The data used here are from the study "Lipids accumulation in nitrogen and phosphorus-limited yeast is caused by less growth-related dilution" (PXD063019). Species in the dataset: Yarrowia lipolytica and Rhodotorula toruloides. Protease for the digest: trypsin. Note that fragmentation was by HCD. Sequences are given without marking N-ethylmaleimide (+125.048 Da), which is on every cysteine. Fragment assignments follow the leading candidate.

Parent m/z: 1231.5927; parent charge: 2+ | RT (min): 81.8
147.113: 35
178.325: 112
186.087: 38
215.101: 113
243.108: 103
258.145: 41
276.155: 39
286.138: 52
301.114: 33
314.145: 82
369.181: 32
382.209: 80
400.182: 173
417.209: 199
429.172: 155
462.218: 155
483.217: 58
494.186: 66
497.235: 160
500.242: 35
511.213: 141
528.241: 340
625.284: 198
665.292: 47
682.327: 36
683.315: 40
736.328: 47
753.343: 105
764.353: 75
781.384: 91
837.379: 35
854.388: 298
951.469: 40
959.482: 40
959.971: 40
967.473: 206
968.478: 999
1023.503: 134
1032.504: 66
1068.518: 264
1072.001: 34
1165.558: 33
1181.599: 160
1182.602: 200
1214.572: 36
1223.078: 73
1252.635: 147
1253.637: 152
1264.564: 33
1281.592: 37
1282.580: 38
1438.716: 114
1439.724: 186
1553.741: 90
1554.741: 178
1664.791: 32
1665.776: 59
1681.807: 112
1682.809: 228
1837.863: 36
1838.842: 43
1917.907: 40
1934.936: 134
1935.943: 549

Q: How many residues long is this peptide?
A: Length: 22 residues.

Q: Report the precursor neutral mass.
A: (m/z − 1.00728) × 2 = 2461.171 Da.

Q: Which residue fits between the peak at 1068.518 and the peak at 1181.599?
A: Difference 113.081, in line with leucine or isoleucine (L/I) (residue mass 113.084).

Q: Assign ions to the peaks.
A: 147.113 -> y1; 186.087 -> int AN; 215.101 -> b2; 243.108 -> int NQ; 258.145 -> a3; 276.155 -> y2; 286.138 -> b3; 301.114 -> int DAN; 314.145 -> int ANQ; 382.209 -> int QPGV; 400.182 -> b4; 429.172 -> int DANQ; 462.218 -> y4; 497.235 -> int PGVQD; 500.242 -> a5; 511.213 -> b5-NH3; 528.241 -> b5; 625.284 -> b6; 665.292 -> b7-NH3; 683.315 -> int PGVQDW; 753.343 -> y6; 764.353 -> b8-NH3; 781.384 -> b8; 854.388 -> y7; 967.473 -> y8; 1023.503 -> y18-NH3^2; 1068.518 -> y9; 1181.599 -> y10; 1182.602 -> y10 iso1; 1223.078 -> parent-NH3^2; 1252.635 -> y11; 1253.637 -> y11 iso1; 1264.564 -> b12-NH3; 1281.592 -> b12; 1438.716 -> y12; 1439.724 -> y12 iso1; 1553.741 -> y13; 1664.791 -> y14-NH3; 1681.807 -> y14; 1917.907 -> y17-NH3; 1934.936 -> y17

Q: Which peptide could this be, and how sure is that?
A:
1. VDANQPGVQDWALTLTQYGEEK [0.99]

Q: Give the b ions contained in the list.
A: b2, b3, b4, b5, b6, b8 and b12.

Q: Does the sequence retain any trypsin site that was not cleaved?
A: None present.

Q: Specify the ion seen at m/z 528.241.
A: m/z 528.241 is identified as b5, representing the first 5 residues (VDANQ), charge 1+.

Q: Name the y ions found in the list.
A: y1, y2, y4, y6, y7, y8, y9, y10, y11, y12, y13, y14 and y17.